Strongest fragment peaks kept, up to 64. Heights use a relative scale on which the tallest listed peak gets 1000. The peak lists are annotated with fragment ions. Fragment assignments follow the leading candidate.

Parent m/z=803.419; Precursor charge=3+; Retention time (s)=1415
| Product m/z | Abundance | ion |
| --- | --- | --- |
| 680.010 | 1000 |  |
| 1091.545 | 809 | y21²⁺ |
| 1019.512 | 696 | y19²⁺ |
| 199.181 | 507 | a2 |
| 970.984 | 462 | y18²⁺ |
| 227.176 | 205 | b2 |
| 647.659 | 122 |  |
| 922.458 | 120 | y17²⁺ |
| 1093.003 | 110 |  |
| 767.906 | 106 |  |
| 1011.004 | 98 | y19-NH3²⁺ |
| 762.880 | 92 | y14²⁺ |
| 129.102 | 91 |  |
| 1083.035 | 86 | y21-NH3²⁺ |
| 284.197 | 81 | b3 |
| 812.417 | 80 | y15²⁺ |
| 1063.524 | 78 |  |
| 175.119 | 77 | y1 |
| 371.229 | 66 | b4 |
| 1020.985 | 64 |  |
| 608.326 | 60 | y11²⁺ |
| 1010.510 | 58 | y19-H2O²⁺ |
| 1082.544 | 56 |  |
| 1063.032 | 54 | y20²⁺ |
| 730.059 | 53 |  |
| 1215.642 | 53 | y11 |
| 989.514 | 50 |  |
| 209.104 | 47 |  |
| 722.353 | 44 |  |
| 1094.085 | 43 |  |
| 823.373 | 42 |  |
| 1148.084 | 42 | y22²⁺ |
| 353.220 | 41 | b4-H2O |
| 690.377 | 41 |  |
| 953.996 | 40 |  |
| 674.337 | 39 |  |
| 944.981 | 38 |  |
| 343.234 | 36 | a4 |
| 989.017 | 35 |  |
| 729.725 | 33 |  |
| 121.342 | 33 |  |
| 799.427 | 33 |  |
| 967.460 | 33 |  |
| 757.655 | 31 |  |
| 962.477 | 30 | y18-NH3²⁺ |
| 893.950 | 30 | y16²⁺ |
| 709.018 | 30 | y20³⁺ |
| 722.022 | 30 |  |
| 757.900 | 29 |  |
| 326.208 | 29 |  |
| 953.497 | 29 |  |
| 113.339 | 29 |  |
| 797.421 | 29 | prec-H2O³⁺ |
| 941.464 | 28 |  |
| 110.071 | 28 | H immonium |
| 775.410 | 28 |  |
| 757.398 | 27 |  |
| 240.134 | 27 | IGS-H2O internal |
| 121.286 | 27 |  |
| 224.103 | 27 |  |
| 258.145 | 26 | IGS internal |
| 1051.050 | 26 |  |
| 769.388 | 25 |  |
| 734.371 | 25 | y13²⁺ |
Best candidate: LIGSPPGYVGHDEGGQLTEAVRR, probability 0.99
Molecular formula: C104H166N32O34; Theoretical neutral mass: 2407.2244 Da; Share of listed intensity explained: 60%; Bonds covered: 12 of 22; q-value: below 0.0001; From protein: ATPase AAA-2 domain protein (Amuc_0059, B2ULB6); Location: 615-637; Taxon: Akkermansia muciniphila; Precursor neutral mass: 2407.235 Da; Order taken from the database: H11-D12, E13-R22

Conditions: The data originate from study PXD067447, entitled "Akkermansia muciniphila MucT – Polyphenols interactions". Origin (species): Akkermansia muciniphila ATCC BAA-835. Conditions of this sample: strain: MucT (ATCC BAA-835); material: cells; medium: basal medium; treatment: vehicle control; time: 21 h. Peptides were generated by digestion with trypsin. MS/MS on Orbitrap Exploris 480, fragmentation by HCD.